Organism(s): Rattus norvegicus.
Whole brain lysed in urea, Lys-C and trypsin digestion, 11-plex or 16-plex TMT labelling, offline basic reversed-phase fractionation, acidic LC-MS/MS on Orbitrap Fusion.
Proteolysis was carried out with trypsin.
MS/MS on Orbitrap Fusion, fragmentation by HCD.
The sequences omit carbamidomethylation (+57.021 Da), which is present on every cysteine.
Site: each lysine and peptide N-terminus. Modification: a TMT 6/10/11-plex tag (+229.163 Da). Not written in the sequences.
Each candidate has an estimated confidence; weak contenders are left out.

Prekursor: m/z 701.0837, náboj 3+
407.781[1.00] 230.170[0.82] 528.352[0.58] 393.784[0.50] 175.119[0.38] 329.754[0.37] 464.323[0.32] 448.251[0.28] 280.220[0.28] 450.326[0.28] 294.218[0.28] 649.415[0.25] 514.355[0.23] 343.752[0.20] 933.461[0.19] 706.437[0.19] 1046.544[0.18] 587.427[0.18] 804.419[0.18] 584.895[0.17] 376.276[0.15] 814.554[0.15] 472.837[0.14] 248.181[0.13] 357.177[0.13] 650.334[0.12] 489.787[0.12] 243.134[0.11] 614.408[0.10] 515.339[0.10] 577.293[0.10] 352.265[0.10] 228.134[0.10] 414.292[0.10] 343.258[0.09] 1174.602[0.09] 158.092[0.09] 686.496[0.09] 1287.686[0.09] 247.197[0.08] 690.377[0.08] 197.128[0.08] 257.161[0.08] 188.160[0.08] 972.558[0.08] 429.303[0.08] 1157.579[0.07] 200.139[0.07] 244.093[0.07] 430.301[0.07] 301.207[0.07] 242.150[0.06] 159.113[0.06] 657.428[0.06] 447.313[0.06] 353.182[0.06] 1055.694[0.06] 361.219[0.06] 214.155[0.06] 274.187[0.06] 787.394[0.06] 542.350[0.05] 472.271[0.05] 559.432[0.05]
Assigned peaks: 175.119: y1 +R | 274.187: y2 +V | 361.219: y3 +S | 448.251: y4 +S | 577.293: y5 +E | 690.377: y6 +L | 804.419: y7 +N | 933.461: y8 +E | 1046.544: y9 +L | 1174.602: y10 +Q | 1287.686: y11 +I | 587.427: b1 +K | 294.218: b1²⁺ | 686.496: b2 +V | 343.752: b2²⁺ | 814.554: b3 +Q | 407.781: b3²⁺ | 464.323: b4²⁺ +I | 1055.694: b5 +Q | 528.352: b5²⁺ | 584.895: b6²⁺ +L | 649.415: b7²⁺ +E | 706.437: b8²⁺ +N | 158.092: y1-NH3 | 257.161: y2-NH3 | 787.394: y7-NH3 | 1157.579: y10-NH3 | 559.432: a1 | 200.139: int VQ-CO | 214.155: int QI-CO | 228.134: int VQ | 242.150: int QI | 243.134: int LE | 244.093: int EN | 357.177: int LEN | 230.170: cleaved tag
Possible sequences:
1. KVQIQLENLESSVR | near certain
Calculated monoisotopic mass: 2100.2308 Da
Mass error: -0.7 ppm
Explained intensity: 65%
From protein: Plexin-B1 (Plxnb1, D3ZDX5)
Residues: 1510-1523
Precursor neutral mass: 2100.229 Da
Residues whose order the peaks leave open: none